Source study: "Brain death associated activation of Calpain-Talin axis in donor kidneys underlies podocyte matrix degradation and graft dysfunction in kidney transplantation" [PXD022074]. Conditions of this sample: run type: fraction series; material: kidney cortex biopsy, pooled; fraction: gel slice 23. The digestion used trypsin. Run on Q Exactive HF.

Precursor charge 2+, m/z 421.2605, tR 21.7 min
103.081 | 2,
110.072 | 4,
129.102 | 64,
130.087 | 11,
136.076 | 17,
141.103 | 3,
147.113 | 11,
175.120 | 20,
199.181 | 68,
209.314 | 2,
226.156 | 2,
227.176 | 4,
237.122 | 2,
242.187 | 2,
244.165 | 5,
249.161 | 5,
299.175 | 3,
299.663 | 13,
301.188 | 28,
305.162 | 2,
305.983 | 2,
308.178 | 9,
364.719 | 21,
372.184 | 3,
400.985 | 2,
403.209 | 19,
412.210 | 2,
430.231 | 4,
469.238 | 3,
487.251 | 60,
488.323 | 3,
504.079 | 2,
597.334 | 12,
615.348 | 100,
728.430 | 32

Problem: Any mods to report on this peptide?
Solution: No, there is none to report.

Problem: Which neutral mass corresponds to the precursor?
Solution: First m/z − 1.00728, then × 2: 840.506 Da.

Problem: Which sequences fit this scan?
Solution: LLKGEGPK
Est. probability: 99%
Next best: none in contention

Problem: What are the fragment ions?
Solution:
147.113	y1
244.165	y2
301.188	y3
430.231	y4
487.251	y5
615.348	y6
308.178	y6++
728.430	y7
364.719	y7++
227.176	b2
129.102	y1-H2O
130.087	y1-NH3
226.156	y2-H2O
469.238	y5-H2O
597.334	y6-H2O
299.175	y6-H2O++
299.663	y6-NH3++
199.181	a2
242.187	LK internal

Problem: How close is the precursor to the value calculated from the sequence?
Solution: Using the theoretical m/z of 421.2607, one obtains an error of -0.5 ppm.